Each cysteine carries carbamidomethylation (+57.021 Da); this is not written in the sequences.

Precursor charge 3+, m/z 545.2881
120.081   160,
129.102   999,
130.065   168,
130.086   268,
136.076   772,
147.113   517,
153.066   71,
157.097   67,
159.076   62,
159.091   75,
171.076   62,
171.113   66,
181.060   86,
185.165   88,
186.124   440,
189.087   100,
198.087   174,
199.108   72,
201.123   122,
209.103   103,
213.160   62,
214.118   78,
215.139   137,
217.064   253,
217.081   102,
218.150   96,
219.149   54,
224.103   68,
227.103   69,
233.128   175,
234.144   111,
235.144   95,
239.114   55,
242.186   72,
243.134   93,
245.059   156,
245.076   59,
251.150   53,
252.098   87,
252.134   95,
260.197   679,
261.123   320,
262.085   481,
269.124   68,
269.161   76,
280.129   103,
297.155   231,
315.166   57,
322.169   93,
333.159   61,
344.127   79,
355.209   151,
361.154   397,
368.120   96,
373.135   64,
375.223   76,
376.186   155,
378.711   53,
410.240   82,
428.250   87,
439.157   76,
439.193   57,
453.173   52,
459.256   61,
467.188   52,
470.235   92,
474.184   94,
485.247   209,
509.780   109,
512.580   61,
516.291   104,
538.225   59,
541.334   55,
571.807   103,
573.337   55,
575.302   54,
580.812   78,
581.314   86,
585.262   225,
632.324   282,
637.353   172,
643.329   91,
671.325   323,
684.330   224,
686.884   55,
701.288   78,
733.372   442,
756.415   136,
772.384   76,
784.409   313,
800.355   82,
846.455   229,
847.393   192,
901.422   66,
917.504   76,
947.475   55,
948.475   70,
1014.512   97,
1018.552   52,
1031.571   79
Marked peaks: 147.11: y1 +K, 260.20: y2 +I, 375.22: y3 +D, 575.30: y5 +AE, 632.32: y6 +G, 733.37: y7 +T, 846.46: y8 +L, 1031.57: y10 +GK, 516.29: y10++, 580.81: y11++ +E, 637.35: y12++ +L, 686.88: y13++ +V, 262.09: b2 +M[Oxidation]N, 361.15: b3 +V, 129.10: y1-H2O, 130.09: y1-NH3, 242.19: y2-H2O, 571.81: y11-H2O++, 198.09: b2-CH4SO, 245.06: b2-NH3, 297.16: b3-CH4SO, 344.13: b3-NH3, 410.24: b4-CH4SO, 333.16: a3, 315.17: int. EGK, 373.14: int. GAED, 428.25: int. LEGK, 581.31: y11++ iso1
Proposed peptides:
1. M[Oxidation]NVLEGKLTGAEDIK (prob. 99%)
Mods: oxidation on M1
Theoretical neutral mass: 1632.8393 Da
Precursor error: +2.0 ppm
Explained intensity: 42%
Cleavages seen: 11 of 14
Neutral mass: 1632.842 Da
Apparently also in the isolation window: NVRDWLYVDDHAK, 3+, precursor 544.27. Ions: 214.12: b2, 218.15: y2, 355.21: y3, 470.24: y4, 485.25: b4, 585.26: y5, 671.33: b5, 684.33: y6, 784.41: b6, 847.39: y7, 947.48: b7

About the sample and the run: The sample material stems from Roseburia intestinalis L1-82. Recorded for this sample: strain: L1-82; genome: PRJNA30005; medium: YCFA with 0.5% glucose; time: mid-exponential phase. The peptides result from digestion with trypsin. The mass spectrometer used was Q Exactive, with HCD as the fragmentation method.